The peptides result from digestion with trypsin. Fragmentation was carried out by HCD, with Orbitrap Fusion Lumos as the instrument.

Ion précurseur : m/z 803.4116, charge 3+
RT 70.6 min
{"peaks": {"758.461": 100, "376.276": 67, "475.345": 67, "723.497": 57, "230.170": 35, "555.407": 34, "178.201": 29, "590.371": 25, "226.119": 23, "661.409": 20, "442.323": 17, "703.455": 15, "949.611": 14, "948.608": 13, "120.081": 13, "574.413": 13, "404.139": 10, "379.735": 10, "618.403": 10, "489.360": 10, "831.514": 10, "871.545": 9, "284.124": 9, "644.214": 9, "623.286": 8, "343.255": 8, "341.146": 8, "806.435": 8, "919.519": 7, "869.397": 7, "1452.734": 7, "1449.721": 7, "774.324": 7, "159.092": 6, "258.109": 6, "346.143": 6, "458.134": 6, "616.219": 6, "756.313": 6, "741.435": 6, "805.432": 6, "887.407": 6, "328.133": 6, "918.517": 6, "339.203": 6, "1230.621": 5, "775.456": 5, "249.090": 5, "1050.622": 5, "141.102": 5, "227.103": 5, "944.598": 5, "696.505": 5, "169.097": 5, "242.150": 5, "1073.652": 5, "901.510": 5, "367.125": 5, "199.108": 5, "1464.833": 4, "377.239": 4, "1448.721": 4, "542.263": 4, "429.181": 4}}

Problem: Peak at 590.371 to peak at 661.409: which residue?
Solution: It works out to 71.038, which fits alanine (A) (residue mass 71.037).

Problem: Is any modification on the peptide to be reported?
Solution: Yes, carbamidomethylation on C3, oxidation on M10 and a TMT 6/10/11-plex tag on K19.

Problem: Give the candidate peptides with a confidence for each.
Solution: QEC[Carbamidomethyl]GWLLPTM[Oxidation]TGFLPADVK[TMT6plex] 0.95

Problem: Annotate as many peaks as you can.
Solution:
| m/z | ion |
|---|---|
| 120.081 | imm F |
| 141.102 | internal PA-CO |
| 159.092 | imm W |
| 169.097 | internal PA |
| 199.108 | internal PT |
| 230.170 | intact tag |
| 249.090 | internal TM[Oxidation] |
| 258.109 | b(2) |
| 284.124 | internal PAD |
| 328.133 | internal PTM[Oxidation]-H2O |
| 346.143 | internal PTM[Oxidation] |
| 376.276 | y(1) |
| 379.735 | y(5) 2+ |
| 404.139 | internal C[Carbamidomethyl]GW |
| 458.134 | b(4)-NH3 |
| 475.345 | y(2) |
| 590.371 | y(3) |
| 644.214 | b(5)-NH3 |
| 661.409 | y(4) |
| 741.435 | y(5)-NH3 |
| 756.313 | b(6)-H2O |
| 758.461 | y(5) |
| 774.324 | b(6) |
| 869.397 | b(7)-H2O |
| 871.545 | y(6) |
| 887.407 | b(7) |

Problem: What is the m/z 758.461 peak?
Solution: The signal at m/z 758.461 is annotated y(5): the last 5 residues (PADVK), charge 1+.